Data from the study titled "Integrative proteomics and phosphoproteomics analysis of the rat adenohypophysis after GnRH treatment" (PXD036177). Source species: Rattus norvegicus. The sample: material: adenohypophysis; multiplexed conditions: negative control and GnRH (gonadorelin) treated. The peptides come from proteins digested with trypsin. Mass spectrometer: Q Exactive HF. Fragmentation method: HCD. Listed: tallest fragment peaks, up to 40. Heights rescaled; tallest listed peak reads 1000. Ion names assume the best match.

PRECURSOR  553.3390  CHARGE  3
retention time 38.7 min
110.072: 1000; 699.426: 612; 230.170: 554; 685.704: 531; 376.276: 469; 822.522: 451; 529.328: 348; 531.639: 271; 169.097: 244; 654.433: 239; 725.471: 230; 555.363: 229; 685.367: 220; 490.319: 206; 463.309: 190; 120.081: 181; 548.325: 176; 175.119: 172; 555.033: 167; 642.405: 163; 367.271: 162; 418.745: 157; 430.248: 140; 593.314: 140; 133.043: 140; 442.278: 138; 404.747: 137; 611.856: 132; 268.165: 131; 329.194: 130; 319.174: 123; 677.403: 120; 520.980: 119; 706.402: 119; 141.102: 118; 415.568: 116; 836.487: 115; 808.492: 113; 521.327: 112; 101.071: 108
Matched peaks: 110.072 [imm H] | 141.102 [internal PA-CO] | 169.097 [internal PA] | 175.119 [y1] | 230.170 [cleaved tag] | 268.165 [internal PAV] | 329.194 [y3] | 418.745 [b6++] | 430.248 [b2] | 442.278 [y4] | 555.363 [y5] | 642.405 [b4] | 654.433 [y6] | 699.426 [b5] | 725.471 [y7] | 808.492 [a6] | 822.522 [y8] | 836.487 [b6]
Best candidate: [+229.1629]-AEVLGHPAVILPGR
Probability correct: 0.99
Molecular formula: C73[13C]4H129N20[15N]O19
Error: +4.4 ppm
Observed mass: 1656.995 Da
Order taken from the database: A1-E2, V3-L4, P12-G13